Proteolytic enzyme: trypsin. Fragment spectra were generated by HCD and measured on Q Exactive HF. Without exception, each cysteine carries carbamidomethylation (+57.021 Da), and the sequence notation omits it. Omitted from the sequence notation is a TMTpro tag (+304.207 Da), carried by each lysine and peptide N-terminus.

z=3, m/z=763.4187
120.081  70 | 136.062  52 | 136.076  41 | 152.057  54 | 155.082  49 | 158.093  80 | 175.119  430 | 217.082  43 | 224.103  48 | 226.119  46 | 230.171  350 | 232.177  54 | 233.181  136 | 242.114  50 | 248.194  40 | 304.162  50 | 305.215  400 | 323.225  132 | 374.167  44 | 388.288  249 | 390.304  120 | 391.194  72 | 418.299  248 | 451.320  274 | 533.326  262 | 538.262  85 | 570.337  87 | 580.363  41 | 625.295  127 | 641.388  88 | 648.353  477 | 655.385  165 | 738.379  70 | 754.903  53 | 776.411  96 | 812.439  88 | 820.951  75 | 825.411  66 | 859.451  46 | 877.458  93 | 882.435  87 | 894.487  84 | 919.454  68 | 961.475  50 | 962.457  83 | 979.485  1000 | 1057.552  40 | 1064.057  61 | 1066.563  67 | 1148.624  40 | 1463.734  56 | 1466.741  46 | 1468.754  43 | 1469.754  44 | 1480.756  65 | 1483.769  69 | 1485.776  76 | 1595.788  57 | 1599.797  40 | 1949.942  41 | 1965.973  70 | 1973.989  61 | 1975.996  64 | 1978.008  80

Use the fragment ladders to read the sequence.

The precursor at m/z 763.4187 with charge 3+ has a neutral mass of 2287.234 Da.

y ladder, starting at 19.018 for water plus a proton, read from the C-terminus:
y1 175.119: +156.101 = R
y2 304.162: +129.043 = E
y3 391.194: +87.032 = S
y4 538.262: +147.068 = F
y5 625.295: +87.033 = S
y6 738.379: +113.084 = L/I
y7 825.411: +87.032 = S
y8 882.435: +57.024 = G
y9 979.485: +97.050 = P
From the end of the y ladder to the whole peptide (MH+): 1308.76 = an unassigned stretch

b ions read from the N-terminal end; the starting point is a proton (1.007):
b1 418.299: +417.292 = L/I with the terminal +304.21
b2 533.326: +115.027 = D
b3 648.353: +115.027 = D
b4 776.411: +128.058 = Q
b5 877.458: +101.047 = T

b 877.458 plus y 979.485 differs from the neutral mass plus two protons by 432.31 = K(+304.21)

The match is LDDQTKPGSLSFSER (calculated mass 2287.231 Da). The steps do not tell L from I, so the letters chosen there are not shown by the ladders.

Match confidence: confident
Peaks accounted for: 120.081 is Imm-F, 155.082 is PG internal, 158.093 is y1-NH3, 175.119 is y1, 217.082 is SE internal, 224.103 is PGS-H2O internal, 242.114 is PGS internal, 304.162 is y2, 305.215 is tag ion, 374.167 is y3-NH3, 390.304 is a1, 391.194 is y3, 418.299 is b1, 533.326 is b2, 538.262 is y4, 625.295 is y5, 648.353 is b3, 655.385 is b6++, 738.379 is y6, 776.411 is b4, 812.439 is y12-NH3++, 820.951 is y12++, 825.411 is y7, 859.451 is b5-H2O, 877.458 is b5, 882.435 is y8, 961.475 is y9-H2O, 962.457 is y9-NH3, 979.485 is y9